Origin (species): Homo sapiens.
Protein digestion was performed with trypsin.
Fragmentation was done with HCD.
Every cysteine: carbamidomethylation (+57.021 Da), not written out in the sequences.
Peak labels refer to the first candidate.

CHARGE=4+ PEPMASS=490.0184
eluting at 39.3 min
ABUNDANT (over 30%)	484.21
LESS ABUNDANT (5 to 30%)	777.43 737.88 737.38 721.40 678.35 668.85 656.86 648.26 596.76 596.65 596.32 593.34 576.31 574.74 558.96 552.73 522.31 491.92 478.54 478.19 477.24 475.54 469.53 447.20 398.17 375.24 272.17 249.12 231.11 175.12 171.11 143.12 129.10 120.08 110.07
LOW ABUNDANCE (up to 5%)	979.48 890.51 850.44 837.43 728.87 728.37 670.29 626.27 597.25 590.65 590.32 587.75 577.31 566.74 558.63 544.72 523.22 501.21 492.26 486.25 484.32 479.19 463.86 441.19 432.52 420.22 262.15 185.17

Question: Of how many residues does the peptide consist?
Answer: Number of residues: 17.

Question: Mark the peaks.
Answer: 110.07 -> H immonium | 120.08 -> F immonium | 143.12 -> a2 | 171.11 -> b2 | 175.12 -> y1 | 262.15 -> y2 | 375.24 -> y3 | 491.92 -> y12³⁺ | 522.31 -> y4 | 558.63 -> y14³⁺ | 558.96 -> y14³⁺+i | 576.31 -> y5-NH3 | 593.34 -> y5 | 596.32 -> y15³⁺ | 596.65 -> y15³⁺+i | 668.85 -> y11²⁺ | 721.40 -> y6 | 728.37 -> y12-H2O²⁺ | 728.87 -> y12-H2O²⁺+i | 737.38 -> y12²⁺ | 737.88 -> y12²⁺+i | 837.43 -> y14²⁺ | 850.44 -> y7 | 979.48 -> y8

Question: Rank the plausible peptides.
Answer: AVLSLHTQKEEQAFLSR [almost certain]

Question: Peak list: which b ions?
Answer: b2.

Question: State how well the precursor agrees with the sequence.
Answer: Error +0.8 ppm vs. calculated m/z 490.0180.

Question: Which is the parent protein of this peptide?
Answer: Period circadian protein homolog 1 (PER1, O15534), residues 781 to 797.

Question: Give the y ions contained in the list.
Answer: y1, y2, y3, y4, y5, y6, y7, y8, y11, y12, y14 and y15.